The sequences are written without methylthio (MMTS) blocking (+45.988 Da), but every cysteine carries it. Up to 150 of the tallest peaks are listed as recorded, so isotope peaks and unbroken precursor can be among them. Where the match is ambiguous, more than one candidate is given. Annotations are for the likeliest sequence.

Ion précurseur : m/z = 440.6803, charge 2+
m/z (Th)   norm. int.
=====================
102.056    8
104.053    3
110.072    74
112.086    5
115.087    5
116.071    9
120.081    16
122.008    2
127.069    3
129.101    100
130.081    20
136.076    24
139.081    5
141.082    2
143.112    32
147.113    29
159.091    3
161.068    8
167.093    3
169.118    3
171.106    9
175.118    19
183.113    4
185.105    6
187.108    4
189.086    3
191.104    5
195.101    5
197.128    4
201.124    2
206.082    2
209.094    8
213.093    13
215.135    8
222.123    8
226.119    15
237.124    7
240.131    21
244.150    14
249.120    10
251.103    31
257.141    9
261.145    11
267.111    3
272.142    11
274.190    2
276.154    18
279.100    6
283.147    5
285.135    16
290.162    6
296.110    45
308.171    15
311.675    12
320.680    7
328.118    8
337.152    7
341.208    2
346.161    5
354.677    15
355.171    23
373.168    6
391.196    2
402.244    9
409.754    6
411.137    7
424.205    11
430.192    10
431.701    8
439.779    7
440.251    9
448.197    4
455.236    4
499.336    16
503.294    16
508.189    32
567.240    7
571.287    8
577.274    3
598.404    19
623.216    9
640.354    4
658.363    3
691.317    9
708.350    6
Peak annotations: 147.113 -> y1 +K | 296.110 -> y2 +C | 411.137 -> y3 +D | 508.189 -> y4 +P | 623.216 -> y5 +D | 373.168 -> b3 +EKD | 129.101 -> y1-H2O | 240.131 -> b2-H2O | 567.240 -> b5-H2O | 102.056 -> a1
Proposed peptide: EKDPDCK
ID confidence: firm, 98%
Elemental formula: C34H57N9O14S2
Calculated mass: 879.3466 Da
Precursor mass error: -0.7 ppm
Backbone bonds with an ion: 5 of 6
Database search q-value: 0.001
Protein's organism: Gallus gallus
Neutral mass: 879.346 Da

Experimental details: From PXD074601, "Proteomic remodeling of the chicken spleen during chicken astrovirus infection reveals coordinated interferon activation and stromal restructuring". Sampled organism(s): Gallus gallus. The enzyme used for digestion was trypsin. Analysis was carried out on Q Exactive.